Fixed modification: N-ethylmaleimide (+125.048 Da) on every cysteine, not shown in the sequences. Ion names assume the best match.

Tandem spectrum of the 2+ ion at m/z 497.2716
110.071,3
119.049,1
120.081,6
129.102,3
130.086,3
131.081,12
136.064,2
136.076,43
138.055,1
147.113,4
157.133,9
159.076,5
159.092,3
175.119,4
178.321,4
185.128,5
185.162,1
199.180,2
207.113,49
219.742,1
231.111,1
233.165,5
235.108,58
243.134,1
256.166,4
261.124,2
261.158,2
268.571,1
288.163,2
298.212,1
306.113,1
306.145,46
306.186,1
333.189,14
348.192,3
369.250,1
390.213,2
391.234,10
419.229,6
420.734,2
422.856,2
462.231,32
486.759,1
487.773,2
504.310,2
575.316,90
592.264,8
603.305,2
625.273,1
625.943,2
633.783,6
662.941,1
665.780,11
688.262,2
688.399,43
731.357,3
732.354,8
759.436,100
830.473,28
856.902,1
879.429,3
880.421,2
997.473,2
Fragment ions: 175.119 -> y1, 333.189 -> y3, 462.231 -> y4, 575.316 -> y5, 288.163 -> y5(2+), 688.399 -> y6, 759.436 -> y7, 830.473 -> y8, 235.108 -> b2, 306.145 -> b3, 419.229 -> b4, 207.113 -> a2, 391.234 -> a4, 131.081 -> internal TG-CO, 157.133 -> internal AI-CO, 159.076 -> internal TG, 185.128 -> internal AI, 243.134 -> internal LE, 256.166 -> internal AAI, 298.212 -> internal AIL, 369.250 -> internal AAIL, 136.076 -> immonium Y
Putative peptide: YAAILETGR (very high)
PTMs: none; Formula: C44H72N12O14; Calculated mass: 992.5291 Da; Intensity explained: 83%; Backbone bonds with an ion: 7 of 8; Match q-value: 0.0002; Measured neutral mass: 992.529 Da; Order taken from the database: T7-G8

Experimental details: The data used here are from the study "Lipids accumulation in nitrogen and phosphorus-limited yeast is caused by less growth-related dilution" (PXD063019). Species listed for the study: Yarrowia lipolytica and Rhodotorula toruloides. Peptides were produced with trypsin as the protease. The fragmentation method was HCD.